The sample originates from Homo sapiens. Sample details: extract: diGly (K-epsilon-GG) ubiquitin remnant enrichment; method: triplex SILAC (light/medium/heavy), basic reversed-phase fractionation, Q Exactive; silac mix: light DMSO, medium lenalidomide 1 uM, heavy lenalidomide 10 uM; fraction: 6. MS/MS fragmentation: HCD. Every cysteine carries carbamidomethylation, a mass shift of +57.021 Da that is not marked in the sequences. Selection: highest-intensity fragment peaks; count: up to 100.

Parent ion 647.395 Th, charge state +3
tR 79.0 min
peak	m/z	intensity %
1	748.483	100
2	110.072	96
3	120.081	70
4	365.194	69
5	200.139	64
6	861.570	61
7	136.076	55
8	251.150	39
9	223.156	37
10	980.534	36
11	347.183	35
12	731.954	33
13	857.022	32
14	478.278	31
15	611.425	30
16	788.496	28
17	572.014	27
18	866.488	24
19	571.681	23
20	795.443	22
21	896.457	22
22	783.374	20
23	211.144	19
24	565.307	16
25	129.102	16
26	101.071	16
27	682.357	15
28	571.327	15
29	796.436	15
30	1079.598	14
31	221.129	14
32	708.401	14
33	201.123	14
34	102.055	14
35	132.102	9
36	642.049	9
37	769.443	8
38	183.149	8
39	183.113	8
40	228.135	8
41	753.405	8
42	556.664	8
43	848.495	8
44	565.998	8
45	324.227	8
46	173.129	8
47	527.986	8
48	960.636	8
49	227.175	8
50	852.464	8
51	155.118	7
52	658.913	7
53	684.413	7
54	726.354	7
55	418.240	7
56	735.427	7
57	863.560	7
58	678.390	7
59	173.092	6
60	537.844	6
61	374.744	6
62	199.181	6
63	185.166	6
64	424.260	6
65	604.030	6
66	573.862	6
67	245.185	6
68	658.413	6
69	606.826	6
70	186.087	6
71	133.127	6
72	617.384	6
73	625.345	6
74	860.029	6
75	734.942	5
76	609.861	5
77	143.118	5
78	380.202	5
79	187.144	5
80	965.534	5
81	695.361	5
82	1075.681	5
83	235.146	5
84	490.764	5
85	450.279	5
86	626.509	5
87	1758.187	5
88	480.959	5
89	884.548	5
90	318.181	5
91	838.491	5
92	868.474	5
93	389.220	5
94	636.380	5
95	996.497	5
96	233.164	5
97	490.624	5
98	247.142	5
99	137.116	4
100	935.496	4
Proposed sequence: NIHIFGLANVLHRPIIL
Confidence: firm
Not ruled out: none close
Formula: C92H150N26O20
Share of listed intensity explained: 66%
Organism: Homo sapiens
Measured neutral mass: 1939.163 Da
Peaks accounted for:
mz,ion
110.072,immonium H
120.081,immonium F
132.102,y1
183.149,internal PI-CO
186.087,internal AN
200.139,a2
211.144,internal PI
223.156,internal IH-CO
227.175,y2-H2O
228.135,b2
245.185,y2
251.150,internal IH
318.181,internal IFG
324.227,internal PII
347.183,b3-H2O
365.194,b3
374.744,y6++
389.220,b7-H2O++
450.279,a4
478.278,b4
490.764,b9++
537.844,y9++
571.681,y15+++
572.014,y15+++ isotope
611.425,y5
625.345,b5
658.413,y12++
658.913,y12++ isotope
731.954,y13++
748.483,y6
788.496,y14++
795.443,b7
838.491,a8
848.495,b15++
857.022,y15++
861.570,y7
866.488,b8
960.636,y8
980.534,b9
1079.598,b10